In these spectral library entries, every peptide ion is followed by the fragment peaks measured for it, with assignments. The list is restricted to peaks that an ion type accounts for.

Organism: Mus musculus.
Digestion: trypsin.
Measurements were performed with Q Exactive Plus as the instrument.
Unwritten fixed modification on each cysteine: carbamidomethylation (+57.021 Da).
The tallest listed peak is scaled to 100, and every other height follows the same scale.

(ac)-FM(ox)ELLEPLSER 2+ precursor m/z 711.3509
102.055 16 imm(E)
120.081 83 imm(F)
162.091 40 a1
175.119 31 y1
199.180 16 int(LL-CO)
215.139 11 int(EL-CO)
227.175 14 int(LL)
243.133 26 int(EL)
273.123 13 b2-CH4SO
277.084 12 int(M(ox)E)
319.111 35 b2-H2O
337.121 21 b2
448.154 16 b3-H2O
466.164 38 b3
579.247 17 b4
584.303 9 y5-NH3
601.330 100 y5
730.371 49 y6
843.455 77 y7
956.539 43 y8
1067.562 10 y9-H2O
1085.583 68 y9
Est. probability: 85%